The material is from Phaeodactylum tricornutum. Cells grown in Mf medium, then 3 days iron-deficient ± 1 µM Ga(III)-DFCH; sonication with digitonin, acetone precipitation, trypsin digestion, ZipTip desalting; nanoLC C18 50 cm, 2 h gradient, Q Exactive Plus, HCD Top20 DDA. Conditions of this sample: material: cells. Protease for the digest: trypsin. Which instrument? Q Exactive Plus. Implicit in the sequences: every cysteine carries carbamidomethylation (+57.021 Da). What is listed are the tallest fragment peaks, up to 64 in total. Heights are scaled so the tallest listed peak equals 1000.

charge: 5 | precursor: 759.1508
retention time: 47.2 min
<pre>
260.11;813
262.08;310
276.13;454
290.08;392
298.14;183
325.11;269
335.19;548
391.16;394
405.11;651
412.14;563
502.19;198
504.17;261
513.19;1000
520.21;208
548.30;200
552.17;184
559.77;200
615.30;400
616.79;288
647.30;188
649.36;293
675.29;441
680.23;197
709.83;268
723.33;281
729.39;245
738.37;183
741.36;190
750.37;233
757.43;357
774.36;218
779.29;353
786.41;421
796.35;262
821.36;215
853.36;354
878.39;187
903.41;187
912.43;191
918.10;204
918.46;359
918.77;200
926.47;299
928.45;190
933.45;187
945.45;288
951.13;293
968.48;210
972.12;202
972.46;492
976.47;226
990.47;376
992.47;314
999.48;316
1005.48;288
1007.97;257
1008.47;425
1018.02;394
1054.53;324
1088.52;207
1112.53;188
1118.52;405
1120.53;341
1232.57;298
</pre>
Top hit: VCEDFQVYCTLHPKPIVDGDWNGAGM(+15.99)HTNVSTK (0.99)
PTMs: oxidation on M26 | Monoisotopic mass: 3790.7178 Da | Mass error: -0.0 ppm | Bonds covered: 16 of 32 | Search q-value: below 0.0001 | Source protein: Glutamine synthetase (PTTT1_LOCUS15412, A0A8J9X178) | Location: 184-216 | Measured neutral mass: 3790.718 Da | Residues the ladder does not order: V1-C2, E3-D4, F5-Q6, Y8-H12, P13-K14, P15-V17, D18-D20, G23-A24, N29-V30, S31-K33
Peak annotations: 260.11 (b2+), 405.11 (CED internal), 335.19 (y3+), 972.46 (y9-H2O+), 1008.47 (y19++ M+1), 786.41 (y7+), 1118.52 (y11+), 990.47 (y9+), 853.36 (y16++), 779.29 (b6+), 1120.53 (y21++), 1054.53 (y11-CH4SO+), 926.47 (y9-CH4SO+), 1232.57 (y12+), 649.36 (y6+), 616.79 (y12++), 709.83 (y13++), 504.17 (b4+), 1007.97 (y19++), 821.36 (y16-CH4SO++), 520.21 (EDFQ internal), 972.12 (y26+++), 559.77 (y11++), 548.30 (y5+), 933.45 (y8+), 552.17 (CEDF internal)